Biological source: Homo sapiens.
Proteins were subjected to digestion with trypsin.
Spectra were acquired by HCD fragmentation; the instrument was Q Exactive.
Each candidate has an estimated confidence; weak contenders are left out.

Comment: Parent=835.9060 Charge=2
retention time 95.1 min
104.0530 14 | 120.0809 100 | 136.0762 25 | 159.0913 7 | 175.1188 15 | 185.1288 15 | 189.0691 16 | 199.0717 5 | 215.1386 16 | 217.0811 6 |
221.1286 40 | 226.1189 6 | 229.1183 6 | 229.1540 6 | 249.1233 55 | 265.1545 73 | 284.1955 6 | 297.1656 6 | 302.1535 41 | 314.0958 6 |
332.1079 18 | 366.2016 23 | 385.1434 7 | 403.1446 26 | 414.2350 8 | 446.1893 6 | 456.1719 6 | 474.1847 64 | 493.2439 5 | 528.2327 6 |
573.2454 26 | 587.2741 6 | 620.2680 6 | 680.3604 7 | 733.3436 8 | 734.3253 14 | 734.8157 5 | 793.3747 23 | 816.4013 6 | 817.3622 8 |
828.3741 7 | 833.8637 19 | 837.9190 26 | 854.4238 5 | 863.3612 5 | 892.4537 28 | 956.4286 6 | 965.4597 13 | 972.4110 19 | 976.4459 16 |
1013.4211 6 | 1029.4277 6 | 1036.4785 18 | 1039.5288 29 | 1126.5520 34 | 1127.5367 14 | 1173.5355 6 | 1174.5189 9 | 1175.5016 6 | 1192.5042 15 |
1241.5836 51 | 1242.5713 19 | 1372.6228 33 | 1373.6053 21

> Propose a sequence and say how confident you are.
DTDAAVGDNIGYITFV
Match probability: 0.90

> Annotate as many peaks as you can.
[(120.0809, "F immonium"), (136.0762, "Y immonium"), (199.0717, "b2-H2O"), (217.0811, "b2"), (265.1545, "y2"), (314.0958, "b3-H2O"), (332.1079, "b3"), (366.2016, "y3"), (403.1446, "b4"), (446.1893, "a5"), (456.1719, "b5-H2O"), (474.1847, "b5"), (573.2454, "b6"), (972.4110, "b10"), (1175.5016, "b12-NH3"), (1192.5042, "b12")]

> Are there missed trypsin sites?
None present.

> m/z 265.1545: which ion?
Ion: y2. m/z: 265.1545. Corresponds to the last 2 residues (FV), charge 1+.